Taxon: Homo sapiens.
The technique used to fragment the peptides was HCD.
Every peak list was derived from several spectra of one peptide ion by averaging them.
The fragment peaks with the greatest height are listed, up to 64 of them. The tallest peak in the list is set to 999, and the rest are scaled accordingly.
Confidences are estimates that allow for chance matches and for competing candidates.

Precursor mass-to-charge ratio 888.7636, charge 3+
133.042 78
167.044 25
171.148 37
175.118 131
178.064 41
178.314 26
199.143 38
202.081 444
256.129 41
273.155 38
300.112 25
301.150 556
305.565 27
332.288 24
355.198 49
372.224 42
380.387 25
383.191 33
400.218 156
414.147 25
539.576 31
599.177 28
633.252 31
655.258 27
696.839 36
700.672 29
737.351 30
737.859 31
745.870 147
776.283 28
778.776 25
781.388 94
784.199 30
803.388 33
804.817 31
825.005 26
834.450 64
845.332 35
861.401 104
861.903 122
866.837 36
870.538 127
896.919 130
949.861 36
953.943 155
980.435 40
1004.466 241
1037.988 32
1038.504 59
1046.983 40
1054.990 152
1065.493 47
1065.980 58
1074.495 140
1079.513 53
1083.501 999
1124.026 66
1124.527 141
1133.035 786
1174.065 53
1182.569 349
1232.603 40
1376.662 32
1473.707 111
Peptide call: SNVVVGTTNAC(cam)APSARVGVC(cam)GGSC(cam)KR [0.99]
PTMs: carbamidomethylation on C11, carbamidomethylation on C20 and carbamidomethylation on C24 | Formula: C105H182N38O37S3 | Theoretical neutral mass: 2663.2690 Da | Intensity explained: 82% | Bonds covered: 14 of 25 | Protein: Keratin, type II cuticular Hb6 (KRT86, O43790) | Taxon: Homo sapiens | Residues whose order the peaks leave open: S1-N2, P13-R16, G18-K25
Assignments: 1083.501 -> y(21)^2, 1133.035 -> y(22)^2, 301.150 -> b(3), 202.081 -> b(2), 1182.569 -> y(23)^2, 1004.466 -> y(19)^2, 400.218 -> b(4), 953.943 -> y(18)^2, 1054.990 -> y(20)^2, 745.870 -> y(14)^2, 1124.527 -> y(22)-NH3^2, 1074.495 -> y(21)-H2O^2, 175.118 -> y(1), 896.919 -> y(17)^2, 861.903 -> y(16)^2 isotope, 1473.707 -> y(14)-NH3, 861.401 -> y(16)^2, 781.388 -> y(15)^2, 133.042 -> imm. C(cam), 1124.026 -> y(22)-H2O^2, 1079.513 -> y(10), 1174.065 -> y(23)-NH3^2, 372.224 -> a(4), 256.129 -> internal APS, 980.435 -> y(9), 199.143 -> internal VV, 273.155 -> a(3), 171.148 -> internal VV-CO, 383.191 -> b(4)-NH3, 1376.662 -> y(13)-NH3, 737.859 -> y(14)-NH3^2 isotope, 737.351 -> y(14)-NH3^2